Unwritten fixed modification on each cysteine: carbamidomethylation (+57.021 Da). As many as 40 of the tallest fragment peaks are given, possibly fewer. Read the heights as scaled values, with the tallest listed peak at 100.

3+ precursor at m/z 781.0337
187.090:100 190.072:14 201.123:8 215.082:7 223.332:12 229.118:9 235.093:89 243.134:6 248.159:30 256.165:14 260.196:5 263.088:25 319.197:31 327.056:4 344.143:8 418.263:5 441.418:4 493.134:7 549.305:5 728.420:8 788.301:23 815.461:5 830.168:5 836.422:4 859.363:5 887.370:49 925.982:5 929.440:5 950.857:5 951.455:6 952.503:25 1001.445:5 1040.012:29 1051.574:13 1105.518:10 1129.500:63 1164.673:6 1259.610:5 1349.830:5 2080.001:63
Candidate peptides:
* MMDDESAIRELVDTWMVATK | 90%
Modifications: none
Calculated monoisotopic mass: 2340.0800 Da
Matched intensity: 34%
Bond coverage: 9 of 19
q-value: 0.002
Organism: Nitrososphaera viennensis
Neutral mass: 2340.079 Da
Peaks accounted for: 201.123: y(4)-NH3++ | 235.093: a(2) | 248.159: y(2) | 263.088: b(2) | 319.197: y(3) | 418.263: y(4) | 493.134: b(4) | 549.305: y(5) | 836.422: y(7) | 951.455: y(8) | 1040.012: y(18)++ | 1105.518: y(19)++

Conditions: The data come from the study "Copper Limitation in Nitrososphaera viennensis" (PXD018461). The sample comes from Nitrososphaera viennensis EN76. Conditions of this sample: strain: EN76; material: cells; treatment: copper limitation (TETA chelator); time: 13 days; extract: TRIzol protein extract. For digestion, trypsin was used. Note that the instrument was Q Exactive Plus. The peak lists were processed by MaxQuant, which moves fragments of known charge to their 1+ m/z.